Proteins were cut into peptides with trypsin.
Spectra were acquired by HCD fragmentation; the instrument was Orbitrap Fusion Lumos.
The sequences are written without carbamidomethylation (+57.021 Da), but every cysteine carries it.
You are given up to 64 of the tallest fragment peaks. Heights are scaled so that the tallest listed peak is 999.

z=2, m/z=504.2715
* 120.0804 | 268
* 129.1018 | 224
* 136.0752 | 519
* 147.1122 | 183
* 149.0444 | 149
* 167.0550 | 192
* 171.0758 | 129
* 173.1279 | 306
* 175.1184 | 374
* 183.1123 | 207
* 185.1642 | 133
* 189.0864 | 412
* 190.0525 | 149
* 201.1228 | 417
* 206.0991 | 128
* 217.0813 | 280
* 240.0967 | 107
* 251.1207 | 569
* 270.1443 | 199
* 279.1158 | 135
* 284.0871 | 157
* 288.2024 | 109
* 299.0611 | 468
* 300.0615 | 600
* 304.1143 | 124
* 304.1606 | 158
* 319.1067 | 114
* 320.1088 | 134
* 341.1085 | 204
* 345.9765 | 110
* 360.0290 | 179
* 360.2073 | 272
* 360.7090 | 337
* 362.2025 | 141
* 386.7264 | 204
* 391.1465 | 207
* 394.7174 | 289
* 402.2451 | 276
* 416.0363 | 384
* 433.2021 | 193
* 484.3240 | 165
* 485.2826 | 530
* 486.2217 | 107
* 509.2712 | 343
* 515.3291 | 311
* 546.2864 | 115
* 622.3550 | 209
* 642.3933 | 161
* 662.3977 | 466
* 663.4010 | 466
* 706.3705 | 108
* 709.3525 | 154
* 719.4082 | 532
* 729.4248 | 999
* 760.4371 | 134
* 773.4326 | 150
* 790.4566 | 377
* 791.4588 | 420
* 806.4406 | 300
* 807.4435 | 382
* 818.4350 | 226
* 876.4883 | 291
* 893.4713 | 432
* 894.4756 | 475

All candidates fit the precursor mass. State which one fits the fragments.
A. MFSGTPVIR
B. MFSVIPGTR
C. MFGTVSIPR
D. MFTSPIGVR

The answer is MFSGTPVIR, option A.

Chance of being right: 99%
Matched peaks: 175.1184 y1; 288.2024 y2; 484.3240 y4; 642.3933 y6; 729.4248 y7; 876.4883 y8; 279.1158 b2; 251.1207 a2; 120.0804 immonium F